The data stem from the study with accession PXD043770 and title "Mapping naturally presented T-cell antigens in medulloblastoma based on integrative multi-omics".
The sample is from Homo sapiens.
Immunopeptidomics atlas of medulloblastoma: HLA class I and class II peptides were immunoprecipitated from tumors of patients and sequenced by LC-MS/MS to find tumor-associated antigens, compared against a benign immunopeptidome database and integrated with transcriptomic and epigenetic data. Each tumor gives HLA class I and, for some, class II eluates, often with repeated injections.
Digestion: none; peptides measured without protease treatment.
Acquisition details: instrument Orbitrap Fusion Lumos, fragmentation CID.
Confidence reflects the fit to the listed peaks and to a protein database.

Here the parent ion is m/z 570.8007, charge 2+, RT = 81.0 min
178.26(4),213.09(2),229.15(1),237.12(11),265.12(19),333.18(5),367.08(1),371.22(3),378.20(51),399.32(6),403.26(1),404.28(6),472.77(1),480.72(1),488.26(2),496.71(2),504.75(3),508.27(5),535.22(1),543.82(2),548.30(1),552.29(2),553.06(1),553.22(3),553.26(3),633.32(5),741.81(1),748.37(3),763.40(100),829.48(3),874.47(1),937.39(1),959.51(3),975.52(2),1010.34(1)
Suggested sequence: TYIPGTQITF
Est. probability: 99%
Modified residues: none; Monoisotopic mass: 1139.5863 Da; Precursor error: +0.5 ppm; Intensity explained: 75%; Cleavages seen: 5 of 9; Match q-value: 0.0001; Protein: Nuclear receptor corepressor 1 (NCOR1, O75376); Position in protein: 1679-1688; Neutral mass: 1139.587 Da; Residues the ladder does not order: T1-Y2, P4-T6, Q7-I8
Ion assignments: 763.40 = y7, 378.20 = b3, 265.12 = b2, 237.12 = a2, 633.32 = b6, 508.27 = y4, 975.52 = b9, 874.47 = b8